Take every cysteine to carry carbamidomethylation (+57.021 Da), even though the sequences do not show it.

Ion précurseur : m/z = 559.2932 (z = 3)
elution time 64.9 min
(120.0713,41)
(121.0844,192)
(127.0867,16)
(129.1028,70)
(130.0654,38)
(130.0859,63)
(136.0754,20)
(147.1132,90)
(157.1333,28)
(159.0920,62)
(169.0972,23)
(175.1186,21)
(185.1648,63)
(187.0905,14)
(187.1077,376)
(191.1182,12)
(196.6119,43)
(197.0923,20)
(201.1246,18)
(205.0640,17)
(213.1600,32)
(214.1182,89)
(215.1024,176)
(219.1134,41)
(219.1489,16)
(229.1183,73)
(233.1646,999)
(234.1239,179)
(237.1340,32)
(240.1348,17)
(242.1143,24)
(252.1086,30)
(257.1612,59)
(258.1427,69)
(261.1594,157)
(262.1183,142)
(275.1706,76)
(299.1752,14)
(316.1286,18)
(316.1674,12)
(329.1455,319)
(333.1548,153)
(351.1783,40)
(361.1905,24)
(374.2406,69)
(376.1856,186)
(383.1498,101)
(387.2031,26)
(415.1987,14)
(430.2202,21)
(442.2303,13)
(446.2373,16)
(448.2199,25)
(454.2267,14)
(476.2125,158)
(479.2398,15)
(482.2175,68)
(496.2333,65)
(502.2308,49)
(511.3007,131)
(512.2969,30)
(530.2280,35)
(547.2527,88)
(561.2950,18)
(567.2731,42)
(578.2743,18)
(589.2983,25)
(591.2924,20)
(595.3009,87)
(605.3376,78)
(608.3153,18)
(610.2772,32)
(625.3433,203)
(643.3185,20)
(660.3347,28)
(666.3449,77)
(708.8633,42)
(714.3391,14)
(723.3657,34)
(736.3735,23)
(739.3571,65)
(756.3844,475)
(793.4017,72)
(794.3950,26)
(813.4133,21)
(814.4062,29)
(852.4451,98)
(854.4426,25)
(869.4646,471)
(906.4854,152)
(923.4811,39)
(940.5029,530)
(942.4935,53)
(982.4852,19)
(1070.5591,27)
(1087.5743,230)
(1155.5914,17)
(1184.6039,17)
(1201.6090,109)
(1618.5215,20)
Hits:
1) FLDVNFAIMNHVQK (0.99)
Modified residues: none
Monoisotopic mass: 1674.8552 Da
Error: +1.5 ppm
Intensity explained: 77%
Bonds covered: 12 of 13
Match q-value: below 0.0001
Source protein: Mitochondrial import inner membrane translocase subunit (SMACR_07092, A0A8S8ZPA7)
Location: 72-85
Species: Sordaria macrospora
Neutral mass: 1674.858 Da
Order not fixed by the main ion series: F1-L2
Explained peaks:
m/z 233.1646: a2
m/z 940.5029: y8
m/z 756.3844: y6
m/z 869.4646: y7
m/z 187.1077: int. DV-CO
m/z 329.1455: int. DVN
m/z 1087.5743: y9
m/z 625.3433: y5
m/z 376.1856: b3
m/z 234.1239: int. NF-CO
m/z 215.1024: int. DV
m/z 476.2125: int. DVNF
m/z 261.1594: b2
m/z 333.1548: int. NFA
m/z 262.1183: int. NF
m/z 511.3007: y4
m/z 1201.6090: y10
m/z 383.1498: int. MNH
m/z 852.4451: y7-NH3
m/z 147.1132: y1
m/z 214.1182: int. VN
m/z 275.1706: y2
m/z 229.1183: int. LD
m/z 129.1028: y1-H2O
m/z 374.2406: y3
m/z 258.1427: y2-NH3
m/z 482.2175: int. MNHV
m/z 496.2333: int. IMNH
m/z 739.3571: y6-NH3
m/z 130.0859: y1-NH3
m/z 257.1612: y2-H2O
m/z 219.1134: int. FA
m/z 351.1783: int. NHV
m/z 923.4811: y8-NH3
m/z 237.1340: int. HV
m/z 252.1086: int. NH
m/z 1070.5591: y9-NH3
m/z 589.2983: b5
m/z 361.1905: int. VNF
m/z 736.3735: b6
m/z 608.3153: y5-NH3
m/z 201.1246: int. LD-CO
m/z 1184.6039: y10-NH3
m/z 446.2373: int. NFAI
m/z 479.2398: int. NHVQ
m/z 442.2303: int. LDVN
m/z 191.1182: int. FA-CO
m/z 316.1674: int. AIM

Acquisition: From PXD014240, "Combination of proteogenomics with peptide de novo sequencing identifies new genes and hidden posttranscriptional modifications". The biological material was derived from Sordaria macrospora. The sample: strain: R19027 (wild type); genotype: wild type; genome: PRJNA391581; material: mycelium; time: 7 days; medium: BMM liquid medium; method: trypsin digestion, pH 8. For digestion, trypsin was used.